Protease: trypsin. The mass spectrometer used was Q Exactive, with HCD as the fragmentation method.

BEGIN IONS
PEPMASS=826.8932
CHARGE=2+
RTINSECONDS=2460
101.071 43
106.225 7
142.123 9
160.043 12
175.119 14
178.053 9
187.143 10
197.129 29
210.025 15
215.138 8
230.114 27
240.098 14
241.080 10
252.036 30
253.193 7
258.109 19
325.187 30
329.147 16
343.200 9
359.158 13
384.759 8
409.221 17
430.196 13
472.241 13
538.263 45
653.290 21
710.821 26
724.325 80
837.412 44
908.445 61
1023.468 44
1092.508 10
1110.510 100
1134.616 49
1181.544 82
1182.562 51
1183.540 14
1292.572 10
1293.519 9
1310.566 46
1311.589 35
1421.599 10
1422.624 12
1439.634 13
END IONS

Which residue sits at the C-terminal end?
Arginine (R)

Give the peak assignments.
175.119,y1
409.221,y3
538.263,y4
653.290,y5
724.325,y6
837.412,y7
908.445,y8
1023.468,y9
1110.510,y10
1181.544,y11
215.138,b2
343.200,b3
472.241,b4
1092.508,y10-H2O
1292.572,y12-H2O
1421.599,y13-NH3
710.821,y13-H2O++
197.129,b2-H2O
325.187,b3-H2O
187.143,a2
230.114,internal-TQ
240.098,internal-QE-H2O
258.109,internal-QE
329.147,internal-QEA
359.158,internal-TQE
430.196,internal-TQEA
101.071,immonium Q

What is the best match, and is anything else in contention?
LTQEASDAIADEYAR
Confidence: almost certain

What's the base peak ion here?
The peak at m/z 1110.510 is the ion y10, which here means the last 10 residues (SDAIADEYAR), charge 1+.

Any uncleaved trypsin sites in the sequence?
No missed sites.

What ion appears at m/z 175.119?
The peak at m/z 175.119 is assigned to y1, which represents the last residue (R), charge 1+.

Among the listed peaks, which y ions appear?
y1, y3, y4, y5, y6, y7, y8, y9, y10 and y11.